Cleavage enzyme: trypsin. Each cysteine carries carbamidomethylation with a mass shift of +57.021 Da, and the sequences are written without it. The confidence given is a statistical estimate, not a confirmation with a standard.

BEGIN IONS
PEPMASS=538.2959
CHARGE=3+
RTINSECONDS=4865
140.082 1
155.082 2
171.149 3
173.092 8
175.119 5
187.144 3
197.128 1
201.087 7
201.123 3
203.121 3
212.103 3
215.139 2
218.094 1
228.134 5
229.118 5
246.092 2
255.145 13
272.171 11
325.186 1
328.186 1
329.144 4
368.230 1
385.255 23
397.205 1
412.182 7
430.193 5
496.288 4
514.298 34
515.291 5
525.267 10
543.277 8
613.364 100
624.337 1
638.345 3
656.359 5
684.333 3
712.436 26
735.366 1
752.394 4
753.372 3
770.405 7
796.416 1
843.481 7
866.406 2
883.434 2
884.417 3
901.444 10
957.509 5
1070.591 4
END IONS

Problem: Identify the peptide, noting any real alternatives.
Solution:
#1 AEQTILNMVVEIPR 99%

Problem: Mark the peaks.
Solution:
- a2+, 173.092
- y1+, 175.119
- int TI-CO, 187.144
- int TI-H2O, 197.128
- b2+, 201.087
- int VE-CO, 201.123
- int TI, 215.139
- int NM-CO, 218.094
- int LN, 228.134
- int VE, 229.118
- int NM, 246.092
- y2-NH3+, 255.145
- y2+, 272.171
- int VVE, 328.186
- b3+, 329.144
- y3-NH3+, 368.230
- y3+, 385.255
- b4-H2O+, 412.182
- b4+, 430.193
- y4-H2O+, 496.288
- y4+, 514.298
- b5-H2O+, 525.267
- b5+, 543.277
- y5+, 613.364
- b6-H2O+, 638.345
- b6+, 656.359
- y6+, 712.436
- b7-H2O+, 752.394
- b7-NH3+, 753.372
- b7+, 770.405
- y7+, 843.481
- b8-H2O+, 883.434
- b8-NH3+, 884.417
- b8+, 901.444
- y8+, 957.509

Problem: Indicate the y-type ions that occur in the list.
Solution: y1, y2, y3, y4, y5, y6, y7 and y8.

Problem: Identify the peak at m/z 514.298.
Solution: m/z 514.298 is labelled y4+, which refers to the last 4 residues (EIPR), charge 1+.